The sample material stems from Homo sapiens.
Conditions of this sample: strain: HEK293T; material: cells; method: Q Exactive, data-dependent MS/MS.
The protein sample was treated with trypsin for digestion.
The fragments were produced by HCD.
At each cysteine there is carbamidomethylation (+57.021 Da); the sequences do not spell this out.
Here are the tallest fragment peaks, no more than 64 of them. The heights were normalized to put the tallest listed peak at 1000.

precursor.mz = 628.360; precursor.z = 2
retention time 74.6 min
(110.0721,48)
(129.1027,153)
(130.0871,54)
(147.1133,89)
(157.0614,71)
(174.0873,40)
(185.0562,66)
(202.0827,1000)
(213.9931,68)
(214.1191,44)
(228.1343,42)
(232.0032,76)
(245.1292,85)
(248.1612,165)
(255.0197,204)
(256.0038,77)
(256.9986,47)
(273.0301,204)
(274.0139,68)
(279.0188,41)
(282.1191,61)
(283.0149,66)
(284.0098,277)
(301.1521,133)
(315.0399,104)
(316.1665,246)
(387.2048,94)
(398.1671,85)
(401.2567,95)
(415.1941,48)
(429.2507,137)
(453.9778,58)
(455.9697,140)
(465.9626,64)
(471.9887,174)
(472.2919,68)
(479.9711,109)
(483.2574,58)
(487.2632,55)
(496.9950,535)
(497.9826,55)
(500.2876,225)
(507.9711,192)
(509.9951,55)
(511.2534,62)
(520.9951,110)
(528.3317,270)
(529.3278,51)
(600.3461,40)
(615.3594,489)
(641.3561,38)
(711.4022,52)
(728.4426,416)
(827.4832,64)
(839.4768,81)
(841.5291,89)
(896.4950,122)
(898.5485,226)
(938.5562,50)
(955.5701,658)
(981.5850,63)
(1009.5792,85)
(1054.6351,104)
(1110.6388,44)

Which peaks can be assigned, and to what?
147.1133 y1 +K, 528.3317 y4 +PQR, 615.3594 y5 +S, 728.4426 y6 +L, 841.5291 y7 +L, 898.5485 y8 +G, 955.5701 y9 +G, 1054.6351 y10 +V, 202.0827 b2 +SN, 301.1521 b3 +V, 415.1941 b5 +GG, 129.1027 y1-18, 130.0871 y1-17, 185.0562 b2-17, 398.1671 b5-17, 511.2534 b6-17, 174.0873 a2, 214.1191 NV internal, 228.1343 GGL internal

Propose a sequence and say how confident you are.
SNVGGLLSPQRK
Reliability: confident